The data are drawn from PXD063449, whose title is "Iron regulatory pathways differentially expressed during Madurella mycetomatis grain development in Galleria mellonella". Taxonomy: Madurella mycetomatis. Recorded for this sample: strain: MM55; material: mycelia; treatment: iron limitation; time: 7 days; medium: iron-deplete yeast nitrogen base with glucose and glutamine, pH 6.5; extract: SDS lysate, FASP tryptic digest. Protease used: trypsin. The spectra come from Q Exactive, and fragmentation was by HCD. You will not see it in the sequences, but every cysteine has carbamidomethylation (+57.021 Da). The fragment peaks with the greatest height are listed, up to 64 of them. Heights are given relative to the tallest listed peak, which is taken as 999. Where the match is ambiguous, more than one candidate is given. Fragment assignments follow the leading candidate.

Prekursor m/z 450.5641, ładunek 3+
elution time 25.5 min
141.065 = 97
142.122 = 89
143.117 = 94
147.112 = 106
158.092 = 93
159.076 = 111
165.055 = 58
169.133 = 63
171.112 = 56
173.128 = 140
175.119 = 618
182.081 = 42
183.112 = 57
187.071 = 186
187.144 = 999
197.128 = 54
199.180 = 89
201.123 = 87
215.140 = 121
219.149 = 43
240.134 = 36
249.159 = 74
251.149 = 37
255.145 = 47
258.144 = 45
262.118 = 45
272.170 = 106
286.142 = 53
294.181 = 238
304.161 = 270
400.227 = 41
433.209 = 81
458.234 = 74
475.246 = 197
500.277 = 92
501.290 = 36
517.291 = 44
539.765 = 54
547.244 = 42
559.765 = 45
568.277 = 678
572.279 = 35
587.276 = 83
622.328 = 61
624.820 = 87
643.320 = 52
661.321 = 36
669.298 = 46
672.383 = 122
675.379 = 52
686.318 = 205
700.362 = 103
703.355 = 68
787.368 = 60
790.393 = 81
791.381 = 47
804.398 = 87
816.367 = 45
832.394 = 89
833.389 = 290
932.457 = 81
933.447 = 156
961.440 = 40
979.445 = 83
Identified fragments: 175.119 = y1+ +R, 304.161 = y2+ +E, 433.209 = y3+ +E, 703.355 = y5+ +NR, 475.246 = y7++ +VF, 539.765 = y8++ +E, 568.277 = y9++ +G, 624.820 = y10++ +L, 215.140 = b2+ +TL, 500.277 = b5+ +GEV, 158.092 = y1-NH3+, 572.279 = y4-NH3+, 686.318 = y5-NH3+, 832.394 = y6-H2O+, 833.389 = y6-NH3+, 932.457 = y7-NH3+, 559.765 = y9-NH3++, 197.128 = b2-H2O+, 187.144 = a2+, 143.117 = internal LG-CO, 159.076 = internal GE-CO, 171.112 = internal LG, 187.071 = internal GE, 262.118 = internal FN, 286.142 = internal GEV, 517.291 = internal VFNR
Best match: TLGEVFNREER (confidence 99%)
Molecular formula: C57H92N18O20; Theoretical neutral mass: 1348.6735 Da; Intensity explained: 63%; Bond coverage: 9 of 10; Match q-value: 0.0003; Organism: Madurella mycetomatis; Observed mass: 1348.670 Da